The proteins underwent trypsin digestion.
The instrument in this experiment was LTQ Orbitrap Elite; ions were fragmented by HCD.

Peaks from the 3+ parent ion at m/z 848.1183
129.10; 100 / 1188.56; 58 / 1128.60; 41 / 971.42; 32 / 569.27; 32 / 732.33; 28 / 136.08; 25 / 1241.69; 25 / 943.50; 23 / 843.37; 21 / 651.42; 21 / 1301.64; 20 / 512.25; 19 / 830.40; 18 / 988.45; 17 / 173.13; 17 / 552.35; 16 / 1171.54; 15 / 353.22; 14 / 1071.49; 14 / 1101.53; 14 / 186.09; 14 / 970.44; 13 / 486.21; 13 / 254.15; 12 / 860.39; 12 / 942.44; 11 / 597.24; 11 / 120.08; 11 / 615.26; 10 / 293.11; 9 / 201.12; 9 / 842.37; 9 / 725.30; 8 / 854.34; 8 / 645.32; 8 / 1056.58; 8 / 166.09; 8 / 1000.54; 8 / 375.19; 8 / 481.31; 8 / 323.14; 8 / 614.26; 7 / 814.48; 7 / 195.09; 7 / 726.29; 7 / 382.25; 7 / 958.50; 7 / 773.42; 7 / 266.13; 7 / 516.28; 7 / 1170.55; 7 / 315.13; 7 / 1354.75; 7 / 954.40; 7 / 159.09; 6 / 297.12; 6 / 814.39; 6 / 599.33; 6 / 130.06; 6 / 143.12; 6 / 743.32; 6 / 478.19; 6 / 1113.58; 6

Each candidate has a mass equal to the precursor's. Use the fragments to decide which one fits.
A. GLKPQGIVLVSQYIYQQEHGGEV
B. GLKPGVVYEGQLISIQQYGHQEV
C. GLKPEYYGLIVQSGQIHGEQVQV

Selected: B, GLKPGVVYEGQLISIQQYGHQEV. Looking at matched b and y ions, we get 0 for A, 15 for B and 0 for C.

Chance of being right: 99%
Marked peaks: 136.08: Y immonium, 143.12: a2+, 173.13: int. IS-CO, 186.09: int. GQ, 195.09: int. GH, 201.12: int. IS, 254.15: int. PGV, 266.13: int. HQ, 293.11: int. YE, 297.12: int. EGQ-H2O, 315.13: int. EGQ, 323.14: int. GHQ, 353.22: int. PGVV, 375.19: y3+, 382.25: int. KPGV, 478.19: int. YEGQ, 486.21: y8-NH3++, 512.25: y4+, 516.28: int. PGVVY, 552.35: b6+, 569.27: y5+, 645.32: int. PGVVYE, 651.42: b7+, 732.33: y6+, 814.48: b8+, 842.37: y7-H2O+, 843.37: y7-NH3+, 860.39: y7+, 970.44: y8-H2O+, 971.42: y8-NH3+, 988.45: y8+, 1000.54: b10+, 1101.53: y9+, 1128.60: b11+, 1170.55: y10-H2O+, 1171.54: y10-NH3+, 1188.56: y10+, 1241.69: b12+, 1301.64: y11+